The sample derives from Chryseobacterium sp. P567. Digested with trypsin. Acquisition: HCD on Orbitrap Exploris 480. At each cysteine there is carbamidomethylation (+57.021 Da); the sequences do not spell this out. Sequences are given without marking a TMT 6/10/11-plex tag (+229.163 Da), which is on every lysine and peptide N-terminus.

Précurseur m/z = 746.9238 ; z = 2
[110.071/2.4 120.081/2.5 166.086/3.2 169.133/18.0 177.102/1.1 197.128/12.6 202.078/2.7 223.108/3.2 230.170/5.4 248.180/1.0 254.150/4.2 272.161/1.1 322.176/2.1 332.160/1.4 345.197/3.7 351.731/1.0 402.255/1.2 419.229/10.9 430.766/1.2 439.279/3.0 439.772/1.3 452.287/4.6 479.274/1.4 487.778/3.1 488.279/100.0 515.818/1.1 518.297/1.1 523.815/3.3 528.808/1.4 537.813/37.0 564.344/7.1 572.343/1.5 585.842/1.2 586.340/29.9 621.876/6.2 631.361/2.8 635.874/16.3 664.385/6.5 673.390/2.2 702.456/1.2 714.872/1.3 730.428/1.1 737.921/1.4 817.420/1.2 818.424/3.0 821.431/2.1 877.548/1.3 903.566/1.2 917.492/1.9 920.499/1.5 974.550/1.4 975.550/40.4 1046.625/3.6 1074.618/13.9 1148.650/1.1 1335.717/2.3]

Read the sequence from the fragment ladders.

For the precursor at m/z 746.9238 in charge state 2+, the neutral mass is 1491.833 Da.

y fragments, read from the C-terminus, starting with one water and one proton (19.018):
y1 166.086: +147.068 = F
y2 223.108: +57.022 = G
y3 322.176: +99.068 = V
y4 419.229: +97.053 = P
y5 518.297: +99.068 = V
y? 1148.650: +630.353 = a stretch that the mass alone does not identify
Gap between the last y ion and the whole peptide (MH+): 344.19 = D with the terminal +229.16

Reading the b ions from the N-terminus, with a proton (1.007) as the start:
b1 345.197: +344.190 = D with the terminal +229.16
b2 702.456: +357.259 = K(+229.16)
b? 975.550: +273.094 = a gap consistent with S + W
b? 1074.618: +99.068 = V

Result: DK[gap 273.094]VPVGF, incomplete where a mass is shown.

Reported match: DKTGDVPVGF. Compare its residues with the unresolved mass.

273.094 Da is TGD, whose residues add up to 273.096.
Its calculated mass is 1491.834 Da, and the precursor gives 1491.833.

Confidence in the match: 0.99
Annotated peaks: {"Imm-F": 120.08, "y1": 166.09, "int. VP-CO": 169.13, "int. VP": 197.13, "y2": 223.11, "cleaved tag": 230.17, "int. PVG": 254.15, "y3": 322.18, "b1": 345.20, "y4": 419.23, "b5-H2O++": 479.27, "b5++": 488.28, "y5": 518.30, "b6-H2O++": 528.81, "b6++": 537.81, "b7++": 586.34, "int. KTGD": 631.36, "b8++": 635.87, "b9++": 664.39, "b2": 702.46, "precursor-H2O++": 737.92, "b5": 975.55, "a6": 1046.63, "b6": 1074.62, "y9": 1148.65}